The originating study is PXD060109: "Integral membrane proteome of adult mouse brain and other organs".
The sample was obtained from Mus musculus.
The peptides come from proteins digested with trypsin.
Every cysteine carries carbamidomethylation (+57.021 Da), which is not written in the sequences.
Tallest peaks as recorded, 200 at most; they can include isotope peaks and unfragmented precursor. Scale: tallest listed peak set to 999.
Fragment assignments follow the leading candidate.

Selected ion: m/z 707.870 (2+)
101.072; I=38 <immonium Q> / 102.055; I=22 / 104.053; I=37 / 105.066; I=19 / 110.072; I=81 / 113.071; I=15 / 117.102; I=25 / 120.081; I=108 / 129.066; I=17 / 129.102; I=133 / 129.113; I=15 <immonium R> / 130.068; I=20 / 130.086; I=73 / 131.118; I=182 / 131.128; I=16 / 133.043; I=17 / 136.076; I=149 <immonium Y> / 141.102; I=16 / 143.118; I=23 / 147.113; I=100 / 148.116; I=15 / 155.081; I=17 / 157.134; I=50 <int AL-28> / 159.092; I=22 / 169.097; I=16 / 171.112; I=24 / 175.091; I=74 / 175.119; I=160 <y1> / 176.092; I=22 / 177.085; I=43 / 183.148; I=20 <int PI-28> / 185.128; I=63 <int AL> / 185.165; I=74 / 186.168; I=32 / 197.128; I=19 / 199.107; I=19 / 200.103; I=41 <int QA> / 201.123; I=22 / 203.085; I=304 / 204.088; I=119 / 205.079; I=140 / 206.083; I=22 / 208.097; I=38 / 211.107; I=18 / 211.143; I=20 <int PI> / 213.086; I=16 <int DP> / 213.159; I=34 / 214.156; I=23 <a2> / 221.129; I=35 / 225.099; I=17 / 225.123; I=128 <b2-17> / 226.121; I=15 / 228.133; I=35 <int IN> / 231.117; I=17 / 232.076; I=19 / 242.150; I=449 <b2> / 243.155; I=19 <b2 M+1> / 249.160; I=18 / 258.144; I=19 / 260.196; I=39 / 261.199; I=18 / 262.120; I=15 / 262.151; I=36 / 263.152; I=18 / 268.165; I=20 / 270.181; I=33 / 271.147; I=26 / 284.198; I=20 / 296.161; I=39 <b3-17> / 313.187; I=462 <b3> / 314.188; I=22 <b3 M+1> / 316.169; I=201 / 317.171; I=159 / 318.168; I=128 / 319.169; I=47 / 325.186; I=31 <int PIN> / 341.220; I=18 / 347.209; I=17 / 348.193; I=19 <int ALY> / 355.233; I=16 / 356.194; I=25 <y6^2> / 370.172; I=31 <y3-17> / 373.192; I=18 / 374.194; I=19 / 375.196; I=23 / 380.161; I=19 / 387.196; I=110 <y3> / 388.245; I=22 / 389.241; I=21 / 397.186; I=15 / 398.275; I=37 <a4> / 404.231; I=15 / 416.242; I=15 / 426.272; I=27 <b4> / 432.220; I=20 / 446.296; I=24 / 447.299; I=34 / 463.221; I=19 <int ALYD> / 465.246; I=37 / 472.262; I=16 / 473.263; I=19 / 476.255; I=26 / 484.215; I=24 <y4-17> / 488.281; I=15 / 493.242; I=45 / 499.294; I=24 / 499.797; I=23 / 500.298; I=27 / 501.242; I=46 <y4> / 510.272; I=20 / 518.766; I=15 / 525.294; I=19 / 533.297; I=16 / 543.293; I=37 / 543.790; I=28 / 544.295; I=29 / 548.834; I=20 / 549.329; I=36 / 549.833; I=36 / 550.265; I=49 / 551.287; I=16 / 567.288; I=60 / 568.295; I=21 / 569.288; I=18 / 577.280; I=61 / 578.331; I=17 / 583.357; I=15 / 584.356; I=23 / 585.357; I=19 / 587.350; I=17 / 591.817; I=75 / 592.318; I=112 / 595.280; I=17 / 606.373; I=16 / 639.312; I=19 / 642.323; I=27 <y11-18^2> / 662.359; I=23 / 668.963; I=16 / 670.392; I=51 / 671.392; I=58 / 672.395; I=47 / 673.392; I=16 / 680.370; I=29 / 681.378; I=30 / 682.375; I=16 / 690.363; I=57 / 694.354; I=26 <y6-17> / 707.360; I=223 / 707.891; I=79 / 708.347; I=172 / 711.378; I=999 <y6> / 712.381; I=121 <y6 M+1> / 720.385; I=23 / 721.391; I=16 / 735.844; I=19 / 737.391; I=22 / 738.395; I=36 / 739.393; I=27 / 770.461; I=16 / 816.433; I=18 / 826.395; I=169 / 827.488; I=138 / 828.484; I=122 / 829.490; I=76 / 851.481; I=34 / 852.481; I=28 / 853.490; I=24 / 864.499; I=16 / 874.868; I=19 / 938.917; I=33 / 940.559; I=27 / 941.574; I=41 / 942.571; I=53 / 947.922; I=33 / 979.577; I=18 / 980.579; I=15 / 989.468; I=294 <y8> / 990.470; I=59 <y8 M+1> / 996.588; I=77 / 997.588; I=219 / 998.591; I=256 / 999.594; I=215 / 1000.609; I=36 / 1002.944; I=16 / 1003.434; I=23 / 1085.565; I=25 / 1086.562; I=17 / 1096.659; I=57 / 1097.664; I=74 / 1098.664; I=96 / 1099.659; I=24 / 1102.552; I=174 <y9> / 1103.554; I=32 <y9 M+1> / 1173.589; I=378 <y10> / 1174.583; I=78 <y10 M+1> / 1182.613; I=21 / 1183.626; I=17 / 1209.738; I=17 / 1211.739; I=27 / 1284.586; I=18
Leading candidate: LQALYDPINPDR
Conf.: 50%
Not ruled out: IQALYDPINPDR (confidence 50%)
The I/L forms fit the peaks equally well.
Precursor neutral mass: 1413.725 Da